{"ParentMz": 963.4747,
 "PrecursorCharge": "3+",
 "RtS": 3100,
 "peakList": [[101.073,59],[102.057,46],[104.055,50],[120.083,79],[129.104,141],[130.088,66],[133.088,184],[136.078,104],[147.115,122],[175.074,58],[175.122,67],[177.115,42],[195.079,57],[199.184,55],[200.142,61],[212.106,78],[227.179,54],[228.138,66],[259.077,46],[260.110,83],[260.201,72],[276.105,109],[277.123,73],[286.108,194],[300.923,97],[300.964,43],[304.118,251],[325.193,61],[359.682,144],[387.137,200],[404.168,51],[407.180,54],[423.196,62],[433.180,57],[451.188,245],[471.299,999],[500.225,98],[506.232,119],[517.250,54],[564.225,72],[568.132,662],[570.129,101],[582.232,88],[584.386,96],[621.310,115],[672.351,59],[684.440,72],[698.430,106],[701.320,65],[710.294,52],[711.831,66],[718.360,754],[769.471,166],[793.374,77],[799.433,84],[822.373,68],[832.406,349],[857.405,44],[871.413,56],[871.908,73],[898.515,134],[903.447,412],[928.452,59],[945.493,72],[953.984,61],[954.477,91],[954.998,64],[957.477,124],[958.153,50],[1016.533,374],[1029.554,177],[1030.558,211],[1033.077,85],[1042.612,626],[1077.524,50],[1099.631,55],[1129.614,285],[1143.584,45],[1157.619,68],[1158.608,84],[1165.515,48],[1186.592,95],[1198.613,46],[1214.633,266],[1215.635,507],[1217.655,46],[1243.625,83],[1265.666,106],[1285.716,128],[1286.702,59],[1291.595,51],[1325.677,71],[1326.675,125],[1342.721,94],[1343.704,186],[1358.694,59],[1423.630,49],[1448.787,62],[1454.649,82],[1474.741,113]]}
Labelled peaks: 101.073 a1, 102.057 Imm-E, 104.055 Imm-M, 120.083 Imm-F, 136.078 Imm-Y, 175.122 y1, 212.106 b2-64, 259.077 b2-17, 276.105 b2, 359.682 y6^2, 387.137 b3-17, 404.168 b3, 500.225 b4-17, 517.250 b4, 621.310 y5, 711.831 b12-18^2, 718.360 y6, 822.373 b14-17^2, 832.406 y7, 871.413 b15-18^2, 871.908 b15-17^2, 903.447 y8, 928.452 b16-17^2, 957.477 precursor-18^3, 1016.533 y9, 1077.524 b19-17^2, 1129.614 y10, 1165.515 b10-18, 1186.592 y21^2, 1285.716 y12, 1423.630 b12-17, 1448.787 y13
Top candidate: QM[Oxidation]QLSDFTTDKEYGVIIANPPYGER
ID confidence: probable, 90%
Precursor mass error: +11.2 ppm
Explained intensity: 33%
Cleavages seen: 12 of 24
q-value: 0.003
Another precursor seems to contribute: SSEFMQGQMEANLPNLK (2+, m/z 962.46): 147.115 y1, 175.074 b2, 260.201 y2, 304.118 b3, 451.188 b4, 471.299 y4, 582.232 b5, 584.386 y5, 698.430 y6, 710.294 b6, 769.471 y7, 898.515 y8, 1029.554 y9, 1157.619 y10, 1214.633 y11

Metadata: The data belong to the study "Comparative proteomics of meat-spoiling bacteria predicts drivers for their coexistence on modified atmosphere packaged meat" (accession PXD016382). Experimental condition: material: bacterial cells; medium: meat simulation medium; time: exponential growth phase. Proteins were proteolysed with trypsin. Acquisition details: instrument Q Exactive HF-X, fragmentation HCD.